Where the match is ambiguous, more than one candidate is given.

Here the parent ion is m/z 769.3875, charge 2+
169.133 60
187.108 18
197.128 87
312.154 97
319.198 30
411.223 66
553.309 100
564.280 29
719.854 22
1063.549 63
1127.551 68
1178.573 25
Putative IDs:
1. VPVDPTSM(+15.99)AAPHATK	90%
Mods: oxidation on M8
Precursor mass error: -0.1 ppm
Cleavages seen: 5 of 14
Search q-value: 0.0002
From protein: DJ-1/PfpI domain-containing protein (CHLRE_01g004900v5, A0A2K3E4Y8)
Species: Chlamydomonas reinhardtii
Ions assigned: a2 = 169.133, b2 = 197.128, int(PVD) = 312.154, y3 = 319.198, b4 = 411.223, y5 = 553.309, y11^2 = 564.280, y14^2 = 719.854, y11-CH4SO = 1063.549, y11 = 1127.551, y12-CH4SO = 1178.573

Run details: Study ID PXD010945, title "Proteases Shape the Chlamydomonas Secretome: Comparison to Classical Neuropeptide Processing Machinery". The sample was taken from Chlamydomonas reinhardtii. The sample: material: soluble secretome of mating gametes; extract: SDS-PAGE gel slice, tryptic digest. The protein sample was treated with trypsin for digestion. Instrument | Orbitrap Fusion.